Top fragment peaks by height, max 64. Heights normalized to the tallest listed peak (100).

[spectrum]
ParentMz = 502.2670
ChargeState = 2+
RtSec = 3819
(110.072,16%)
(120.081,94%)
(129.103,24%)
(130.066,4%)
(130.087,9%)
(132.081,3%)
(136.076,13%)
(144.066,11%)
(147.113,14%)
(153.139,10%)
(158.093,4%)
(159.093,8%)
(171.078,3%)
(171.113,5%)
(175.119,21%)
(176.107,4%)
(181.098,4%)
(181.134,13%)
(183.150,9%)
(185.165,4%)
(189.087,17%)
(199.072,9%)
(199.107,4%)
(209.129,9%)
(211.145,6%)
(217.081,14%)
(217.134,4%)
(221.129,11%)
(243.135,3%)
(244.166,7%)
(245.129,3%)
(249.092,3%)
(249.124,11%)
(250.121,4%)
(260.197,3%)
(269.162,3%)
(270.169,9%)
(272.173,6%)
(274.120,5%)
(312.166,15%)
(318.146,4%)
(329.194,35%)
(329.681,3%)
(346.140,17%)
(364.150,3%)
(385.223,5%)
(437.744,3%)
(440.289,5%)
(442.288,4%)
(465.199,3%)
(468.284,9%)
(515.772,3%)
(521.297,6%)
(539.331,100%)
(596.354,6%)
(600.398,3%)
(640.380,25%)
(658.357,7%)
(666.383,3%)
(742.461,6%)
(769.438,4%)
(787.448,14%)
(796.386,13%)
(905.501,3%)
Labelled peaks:
y1	175.119
y3	329.194
y5	539.331
y5++	270.169
y6	640.380
y7	787.448
b2	217.081
b3	364.150
b4	465.199
y1-NH3	158.093
y3-NH3	312.166
y7-H2O	769.438
y7-H2O++	385.223
b2-H2O	199.072
b3-H2O	346.140
a2	189.087
internal-TP-CO	171.113
internal-TP-H2O	181.098
internal-PI-CO	183.150
internal-TP	199.107
internal-PI	211.145
internal-TF-CO	221.129
internal-TF	249.124
imm F	120.081
First choice: DTFTPIPGR
Posterior probability: 0.98
Mods: none; Precursor mass error: +6.0 ppm; Bonds covered: 5 of 8; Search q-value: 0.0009; Order taken from the database: D1-T2, P5-I6, P7-G8

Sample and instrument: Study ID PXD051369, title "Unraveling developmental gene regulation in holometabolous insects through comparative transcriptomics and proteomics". Taxonomy: Bombyx mori. Recorded for this sample: material: whole animal; time: pupa, day 3 post-pupation; stage: pupa. Peptides were generated by digestion with trypsin. For these measurements the instrument was Orbitrap Exploris 480 and fragmentation was done by HCD.